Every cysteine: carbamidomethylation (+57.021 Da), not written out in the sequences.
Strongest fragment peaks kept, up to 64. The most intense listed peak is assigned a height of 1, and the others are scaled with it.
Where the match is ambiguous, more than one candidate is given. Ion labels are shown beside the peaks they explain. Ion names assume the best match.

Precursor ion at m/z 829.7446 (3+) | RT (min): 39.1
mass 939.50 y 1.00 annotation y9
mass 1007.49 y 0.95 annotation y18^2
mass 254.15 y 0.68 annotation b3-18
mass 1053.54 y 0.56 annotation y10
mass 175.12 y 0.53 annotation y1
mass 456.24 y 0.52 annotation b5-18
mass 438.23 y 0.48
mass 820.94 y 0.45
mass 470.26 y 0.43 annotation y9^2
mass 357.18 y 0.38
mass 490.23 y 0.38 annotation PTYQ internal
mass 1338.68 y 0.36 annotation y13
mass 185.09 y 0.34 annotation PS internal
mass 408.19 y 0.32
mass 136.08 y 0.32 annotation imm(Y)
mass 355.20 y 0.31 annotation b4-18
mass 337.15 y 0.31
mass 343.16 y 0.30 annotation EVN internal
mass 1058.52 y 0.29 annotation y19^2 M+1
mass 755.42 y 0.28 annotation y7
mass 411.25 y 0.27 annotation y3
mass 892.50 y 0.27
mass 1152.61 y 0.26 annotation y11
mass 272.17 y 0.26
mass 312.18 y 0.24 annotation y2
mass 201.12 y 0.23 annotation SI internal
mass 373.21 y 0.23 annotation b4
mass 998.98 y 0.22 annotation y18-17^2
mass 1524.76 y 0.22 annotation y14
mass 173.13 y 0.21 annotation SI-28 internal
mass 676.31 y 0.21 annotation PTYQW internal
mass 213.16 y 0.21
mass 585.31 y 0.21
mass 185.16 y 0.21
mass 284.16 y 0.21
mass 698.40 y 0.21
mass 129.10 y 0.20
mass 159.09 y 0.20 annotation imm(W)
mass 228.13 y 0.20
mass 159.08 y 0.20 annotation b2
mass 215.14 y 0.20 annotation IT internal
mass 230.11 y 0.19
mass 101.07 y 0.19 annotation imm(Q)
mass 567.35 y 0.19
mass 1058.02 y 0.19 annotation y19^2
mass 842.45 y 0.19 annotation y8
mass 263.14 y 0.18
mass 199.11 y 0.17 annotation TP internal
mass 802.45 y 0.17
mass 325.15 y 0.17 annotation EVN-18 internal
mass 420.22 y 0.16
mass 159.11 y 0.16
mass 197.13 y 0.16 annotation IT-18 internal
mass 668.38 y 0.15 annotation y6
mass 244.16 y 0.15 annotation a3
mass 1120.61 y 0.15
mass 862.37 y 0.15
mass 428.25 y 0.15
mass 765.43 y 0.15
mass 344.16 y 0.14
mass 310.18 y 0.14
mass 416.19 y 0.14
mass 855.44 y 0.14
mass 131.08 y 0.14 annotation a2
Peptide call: ASITTPTYQWGEVNPSSTGVVHR, probability 99%
PTMs: none
Calculated monoisotopic mass: 2486.2190 Da
Error: -2.8 ppm
Bond coverage: 14 of 22
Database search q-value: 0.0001
Precursor neutral mass: 2486.212 Da
Residues whose order the peaks leave open: A1-S2, I3-T4, P6-Q9, G11-E12, T18-V20

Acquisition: Origin (species): Arabidopsis thaliana. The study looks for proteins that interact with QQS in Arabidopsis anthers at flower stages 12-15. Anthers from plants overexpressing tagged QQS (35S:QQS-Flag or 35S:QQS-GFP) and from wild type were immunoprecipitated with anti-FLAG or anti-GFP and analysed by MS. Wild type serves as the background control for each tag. Recorded for this sample: material: anthers; time: flower stage 12-15; genotype: QQS overexpression (35S:QQS-Flag); extract: anti-FLAG immunoprecipitation. Proteins were proteolysed with trypsin. Peptides were fragmented with HCD and the spectra were recorded on LTQ.